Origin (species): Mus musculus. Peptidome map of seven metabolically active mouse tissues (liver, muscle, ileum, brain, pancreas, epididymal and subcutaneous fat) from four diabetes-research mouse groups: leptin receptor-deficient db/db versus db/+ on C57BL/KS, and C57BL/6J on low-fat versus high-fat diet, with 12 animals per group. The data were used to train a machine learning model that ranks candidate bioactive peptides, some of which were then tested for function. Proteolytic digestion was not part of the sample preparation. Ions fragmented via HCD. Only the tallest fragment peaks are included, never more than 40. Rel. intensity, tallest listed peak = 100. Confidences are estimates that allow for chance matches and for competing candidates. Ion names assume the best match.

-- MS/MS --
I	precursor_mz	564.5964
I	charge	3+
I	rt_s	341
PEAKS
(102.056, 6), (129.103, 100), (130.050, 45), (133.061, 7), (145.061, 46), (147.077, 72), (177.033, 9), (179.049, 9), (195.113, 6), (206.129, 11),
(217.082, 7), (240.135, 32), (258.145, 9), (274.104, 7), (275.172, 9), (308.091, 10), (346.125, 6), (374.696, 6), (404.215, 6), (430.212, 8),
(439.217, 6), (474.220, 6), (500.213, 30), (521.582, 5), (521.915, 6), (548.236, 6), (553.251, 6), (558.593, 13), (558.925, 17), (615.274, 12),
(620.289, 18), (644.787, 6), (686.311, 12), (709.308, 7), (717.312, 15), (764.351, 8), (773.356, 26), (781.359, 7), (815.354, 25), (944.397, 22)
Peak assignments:
ion	m/z
y1+ +Q	147.077
y2+ +K	275.172
y3+ +E	404.215
y5+ +SE	620.289
y6++ +K	374.696
y7++ +E	439.217
y13+++	521.582
b5+	615.274
b6+ +A	686.311
b7+ +E	815.354
b8+ +E	944.397
b11++ +KSE	644.787
b12++ +E	709.308
b13++ +K	773.356
y1-NH3+	130.050
y2-NH3+	258.145
y7-H2O++	430.212
b13-H2O++	764.351
a1+	102.056
parent-H2O+++	558.593
parent-NH3+++	558.925
int SE	217.082
int SEE	346.125
int EEKS	474.220
y13+++ M+1	521.915
Putative peptide: EAREEAEEKSEEKQ
Est. probability: 98%
PTMs: none; Monoisotopic mass: 1690.7646 Da; Explained intensity: 55%; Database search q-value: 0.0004; Protein match: Ran-specific GTPase-activating protein (Ranbp1, P34022); Order not fixed by the main ion series: A2-E5, S10-E11